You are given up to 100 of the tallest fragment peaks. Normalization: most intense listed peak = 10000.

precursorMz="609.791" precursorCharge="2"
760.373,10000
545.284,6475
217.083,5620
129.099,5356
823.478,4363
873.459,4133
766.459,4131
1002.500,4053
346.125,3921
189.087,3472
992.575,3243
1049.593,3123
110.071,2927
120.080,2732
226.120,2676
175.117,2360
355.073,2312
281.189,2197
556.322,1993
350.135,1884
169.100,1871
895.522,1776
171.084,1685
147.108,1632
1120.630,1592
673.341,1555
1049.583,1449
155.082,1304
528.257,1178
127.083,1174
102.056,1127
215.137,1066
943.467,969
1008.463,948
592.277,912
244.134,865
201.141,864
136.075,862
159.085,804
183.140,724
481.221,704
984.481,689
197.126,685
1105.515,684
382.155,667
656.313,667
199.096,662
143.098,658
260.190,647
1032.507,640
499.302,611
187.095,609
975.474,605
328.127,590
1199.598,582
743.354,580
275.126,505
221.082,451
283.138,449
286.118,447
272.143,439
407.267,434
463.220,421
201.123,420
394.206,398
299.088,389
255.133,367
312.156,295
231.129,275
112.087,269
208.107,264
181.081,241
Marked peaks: y1 = 175.117; y4 = 545.284; y5 = 673.341; y6 = 760.373; y7 = 873.459; y8 = 1002.500; b2 = 217.083; b3 = 346.125; y4-NH3 = 528.257; y5-NH3 = 656.313; y6-NH3 = 743.354; y8-H2O = 984.481; a2 = 189.087; Imm-E = 102.056; Imm-R-NH3 = 112.087
Proposed peptide: SEEISQPSWR
Confidence in the match: confident
Modified residues: none
Monoisotopic mass: 1217.5677 Da
Precursor neutral mass: 1217.567 Da
Cleavage: one end was not made by the enzyme

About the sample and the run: Digest: trypsin.